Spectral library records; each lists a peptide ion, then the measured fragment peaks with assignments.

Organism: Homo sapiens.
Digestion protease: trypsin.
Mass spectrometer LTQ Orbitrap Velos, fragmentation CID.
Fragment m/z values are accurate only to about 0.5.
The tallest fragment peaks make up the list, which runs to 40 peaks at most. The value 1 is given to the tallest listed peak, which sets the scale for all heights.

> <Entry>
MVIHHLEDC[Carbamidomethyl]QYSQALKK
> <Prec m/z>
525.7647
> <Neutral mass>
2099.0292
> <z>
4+
203.07;0.061 [a2]  231.13;0.036 [b2]  251.23;0.043
402.85;0.044  441.74;0.063  455.23;0.034
459.28;0.048 [y4]  488.35;0.044 [b8(2+)]  489.40;0.027
493.49;0.030  495.44;0.069  496.37;0.035
499.48;0.028  540.81;0.078  563.43;0.052 [y9(2+)]
568.51;0.030  576.46;0.033  577.35;0.042
586.45;0.281 [y14(3+)]  587.39;0.056  600.48;0.040
609.69;0.047  612.30;0.030  618.20;0.084 [b5]
620.62;0.032  624.25;1.000 [y15(3+)]  632.37;0.115 [b10(2+)]
633.32;0.033  638.07;0.029  651.17;0.063
657.12;0.540 [y16(3+)]  657.84;0.193  674.41;0.059 [y6]
685.43;0.076 [y11(2+)]  686.50;0.029  711.44;0.046
742.05;0.050 [y12(2+)]  810.54;0.267 [y13(2+)]  811.48;0.075
879.10;0.029 [y14(2+)]
$$$$
Conf.: 0.99

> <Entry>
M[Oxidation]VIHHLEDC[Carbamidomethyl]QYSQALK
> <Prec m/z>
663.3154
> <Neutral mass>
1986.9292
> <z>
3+
438.85;0.236 [b7(2+)]  456.32;0.357  496.35;0.472 [b8(2+)]
546.32;0.445 [y5]  548.80;0.326  562.51;0.271
576.12;0.274 [b9(2+)]  584.47;0.327  594.93;0.301
605.96;0.375  624.30;0.189  627.53;0.251
630.42;0.213  631.09;0.186  632.97;0.437
634.25;0.343 [b5]  635.66;0.238  636.62;0.854
685.39;0.472  709.35;0.777 [y6]  710.39;0.266 [y6+i]
721.96;0.236 [b11(2+)]  746.52;0.391 [y12(2+)]  747.41;0.203
815.06;0.571 [y13(2+)]  820.45;0.280 [y7-NH3 or b13-H2O(2+)]  829.43;0.189 [b13(2+)]
833.07;0.190  837.44;0.288 [y7]  855.51;0.472
856.45;0.207  864.98;0.534 [b14(2+)]  871.52;1.000 [y14(2+)]
872.34;0.211  876.38;0.189 [b7]  921.16;0.313 [y15(2+)]
922.05;0.187  926.03;0.221  997.40;0.196 [y8]
1112.41;0.230 [y9]
$$$$
Conf.: 0.99